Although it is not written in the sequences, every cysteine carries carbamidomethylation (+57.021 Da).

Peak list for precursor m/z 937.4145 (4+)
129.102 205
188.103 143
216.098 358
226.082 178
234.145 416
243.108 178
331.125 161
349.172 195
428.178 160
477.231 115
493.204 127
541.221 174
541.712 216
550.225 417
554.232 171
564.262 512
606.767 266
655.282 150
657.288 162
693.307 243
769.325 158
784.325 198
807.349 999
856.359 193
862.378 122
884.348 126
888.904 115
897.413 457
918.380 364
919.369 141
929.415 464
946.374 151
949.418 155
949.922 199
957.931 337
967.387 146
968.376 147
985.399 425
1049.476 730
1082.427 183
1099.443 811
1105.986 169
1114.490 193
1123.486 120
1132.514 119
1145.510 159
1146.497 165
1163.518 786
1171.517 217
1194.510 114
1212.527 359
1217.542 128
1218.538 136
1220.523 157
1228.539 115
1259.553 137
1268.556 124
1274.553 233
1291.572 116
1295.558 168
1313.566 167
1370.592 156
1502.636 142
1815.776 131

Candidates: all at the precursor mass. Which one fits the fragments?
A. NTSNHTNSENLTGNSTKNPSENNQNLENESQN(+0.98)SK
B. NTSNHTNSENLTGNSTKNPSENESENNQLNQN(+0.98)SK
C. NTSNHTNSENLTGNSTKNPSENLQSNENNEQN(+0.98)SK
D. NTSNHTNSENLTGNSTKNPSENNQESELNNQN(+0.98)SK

A

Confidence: 98%
Marked peaks: 234.145 y2; 349.172 y3; 477.231 y4; 564.262 y5; 693.307 y6; 807.349 y7; 1049.476 y9; 1163.518 y10; 1291.572 y11; 1217.542 y22++; 216.098 b2; 554.232 b5; 655.282 b6; 769.325 b7; 856.359 b8; 985.399 b9; 493.204 b9++; 1099.443 b10; 550.225 b10++; 1212.527 b11; 606.767 b11++; 1313.566 b12; 657.288 b12++; 1370.592 b13; 957.931 b18++; 1114.490 b21++; 1171.517 b22++; 1228.539 b23++; 129.102 y1-H2O; 918.380 y8-H2O; 919.369 y8-NH3; 1145.510 y10-H2O; 1146.497 y10-NH3; 1274.553 y11-NH3; 1502.636 y13-NH3; 1815.776 y16-NH3; 1123.486 y20-NH3++; 1259.553 y23-NH3++; 967.387 b9-H2O; 968.376 b9-NH3; 541.221 b10-H2O++; 541.712 b10-NH3++; 1194.510 b11-H2O; 1295.558 b12-H2O; 949.418 b18-NH3++; 1105.986 b21-NH3++; 188.103 a2; 243.108 internal NQ; 331.125 internal NSE; 428.178 internal NPSE; 949.922 b18-NH3++ M+1